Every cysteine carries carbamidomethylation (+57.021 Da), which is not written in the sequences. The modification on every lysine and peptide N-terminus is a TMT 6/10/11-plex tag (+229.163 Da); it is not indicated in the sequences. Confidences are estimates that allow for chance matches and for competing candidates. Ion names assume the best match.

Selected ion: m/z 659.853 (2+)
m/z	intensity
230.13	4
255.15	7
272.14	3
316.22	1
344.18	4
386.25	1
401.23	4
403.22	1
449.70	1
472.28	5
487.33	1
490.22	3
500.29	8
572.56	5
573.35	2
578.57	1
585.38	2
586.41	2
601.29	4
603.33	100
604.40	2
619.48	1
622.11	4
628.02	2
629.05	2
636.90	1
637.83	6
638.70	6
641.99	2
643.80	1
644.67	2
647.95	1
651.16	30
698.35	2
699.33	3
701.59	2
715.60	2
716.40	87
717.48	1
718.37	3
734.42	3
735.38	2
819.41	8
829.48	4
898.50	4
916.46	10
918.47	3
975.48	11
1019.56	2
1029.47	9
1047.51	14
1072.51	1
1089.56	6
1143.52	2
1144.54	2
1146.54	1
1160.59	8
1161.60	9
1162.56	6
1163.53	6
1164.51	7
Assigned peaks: y(2)-NH3 (255.15), y(2) (272.14), b(1) (344.18), b(2) (401.23), y(3) (403.22), y(4) (490.22), b(3) (500.29), y(5)-H2O (585.38), b(4) (601.29), y(5) (603.33), y(5) 13C (604.40), p-H2O++ (651.16), b(5)-H2O (698.35), b(5)-NH3 (699.33), b(5) (716.40), b(5) 13C (717.48), y(6) (718.37), y(7) (819.41), b(6) (829.48), b(7)-H2O (898.50), b(7) (916.46), y(8) (918.47), y(9) (975.48), b(8)-H2O (1029.47), b(8) (1047.51), b(9) (1144.54)
Leading candidate: NGVTDLSMPR, 99%
Mods: only the fixed ones | Elemental formula: C52[13C]4H96N15[15N]O18S | Share of listed intensity explained: 75% | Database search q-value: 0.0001 | Order taken from the database: none

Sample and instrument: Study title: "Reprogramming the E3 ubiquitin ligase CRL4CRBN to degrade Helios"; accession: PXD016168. The analysed material came from Homo sapiens. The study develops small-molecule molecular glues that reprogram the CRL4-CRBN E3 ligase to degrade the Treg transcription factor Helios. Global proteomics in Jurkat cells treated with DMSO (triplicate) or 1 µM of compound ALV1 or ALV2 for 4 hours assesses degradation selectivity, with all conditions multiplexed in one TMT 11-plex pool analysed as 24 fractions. Sample conditions: run type: fraction series; strain: Jurkat; material: cells; health: T-cell acute lymphoblastic leukemia cell line; time: 4 hours; tmt channels: vehicle (DMSO) x3, ALV1 1 µM, ALV2 1 µM; fraction: 6. Digestion: trypsin. Precursors were fragmented using CID; instrument: Orbitrap Fusion Lumos. MS2 resolution: low (0.5 m/z tolerance).